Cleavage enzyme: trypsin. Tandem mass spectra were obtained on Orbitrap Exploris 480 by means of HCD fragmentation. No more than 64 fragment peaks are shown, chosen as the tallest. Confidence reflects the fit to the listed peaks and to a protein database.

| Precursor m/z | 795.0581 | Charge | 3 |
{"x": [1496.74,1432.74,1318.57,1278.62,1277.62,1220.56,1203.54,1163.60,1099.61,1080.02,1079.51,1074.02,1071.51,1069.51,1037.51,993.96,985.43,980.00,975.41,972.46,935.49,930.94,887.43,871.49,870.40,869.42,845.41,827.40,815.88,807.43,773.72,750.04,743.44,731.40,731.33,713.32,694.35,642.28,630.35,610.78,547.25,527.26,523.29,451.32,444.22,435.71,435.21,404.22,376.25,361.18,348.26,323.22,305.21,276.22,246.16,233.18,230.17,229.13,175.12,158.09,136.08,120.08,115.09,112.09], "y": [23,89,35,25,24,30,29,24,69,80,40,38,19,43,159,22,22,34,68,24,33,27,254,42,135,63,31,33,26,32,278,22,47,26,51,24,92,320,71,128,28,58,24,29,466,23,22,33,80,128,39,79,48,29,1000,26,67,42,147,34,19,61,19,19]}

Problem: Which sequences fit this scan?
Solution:
1. (tmtpro)-AM(ox)GNLQIDFADPSRADDAR: 99%

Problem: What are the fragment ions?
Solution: [(175.12, "y1 +R"), (246.16, "y2 +A"), (361.18, "y3 +D"), (547.25, "y5 +AD"), (887.43, "y8 +PSR"), (444.22, "y8++"), (1220.56, "y11 +FAD"), (610.78, "y11++"), (845.41, "y15++"), (930.94, "y17++ +GN"), (376.25, "b1 +(tmtpro)-A"), (523.29, "b2 +M(ox)"), (694.35, "b4 +GN"), (807.43, "b5 +L"), (935.49, "b6 +Q"), (1163.60, "b8 +ID"), (1496.74, "b11 +FAD"), (1069.51, "b17++"), (158.09, "y1-NH3"), (229.13, "y2-NH3"), (869.42, "y8-H2O"), (870.40, "y8-NH3"), (435.21, "y8-H2O++"), (435.71, "y8-NH3++"), (985.43, "y9-NH3"), (1203.54, "y11-NH3"), (1318.57, "y12-NH3"), (630.35, "b4-CH4SO"), (743.44, "b5-CH4SO"), (871.49, "b6-CH4SO"), (1099.61, "b8-CH4SO"), (1432.74, "b11-CH4SO"), (348.26, "a1"), (773.72, "p-CH4SO+++"), (527.26, "internal PSRAD"), (642.28, "internal PSRADD"), (112.09, "R-NH3 immonium"), (120.08, "F immonium"), (305.21, "intact tag")]

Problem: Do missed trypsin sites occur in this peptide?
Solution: The missed-cleavage count is 1, with no cut after R14.